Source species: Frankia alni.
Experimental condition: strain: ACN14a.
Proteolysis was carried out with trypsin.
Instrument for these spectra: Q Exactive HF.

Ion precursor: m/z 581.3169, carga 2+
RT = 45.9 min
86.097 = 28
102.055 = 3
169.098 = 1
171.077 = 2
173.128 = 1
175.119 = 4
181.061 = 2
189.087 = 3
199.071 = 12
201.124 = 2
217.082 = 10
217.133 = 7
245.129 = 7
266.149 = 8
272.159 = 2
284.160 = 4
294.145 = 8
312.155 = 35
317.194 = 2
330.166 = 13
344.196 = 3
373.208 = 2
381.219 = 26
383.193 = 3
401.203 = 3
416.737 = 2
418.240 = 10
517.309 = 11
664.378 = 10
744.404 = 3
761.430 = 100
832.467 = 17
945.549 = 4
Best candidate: ESLAPFVTAAR
Estimated probability: 0.99
Mods: none
Elemental formula: C52H84N14O16
Calculated monoisotopic mass: 1160.6190 Da
Precursor error: +0.2 ppm
Matched intensity: 92%
Protein's organism: Frankia alni
Order not fixed by the main ion series: E1-S2
Assignments:
86.097 Imm-L/I
102.055 a1
169.098 internal AP
173.128 internal SL-CO
175.119 y1
189.087 a2
199.071 b2-H2O
201.124 internal SL
217.082 b2
217.133 internal PF-CO
245.129 internal PF
272.159 internal SLA
312.155 b3-H2O
317.194 y3
330.166 b3
344.196 internal PFV
373.208 a4
381.219 y7(2+)
383.193 b4-H2O
401.203 b4
416.737 y8(2+)
418.240 y4
517.309 y5
664.378 y6
761.430 y7
832.467 y8
945.549 y9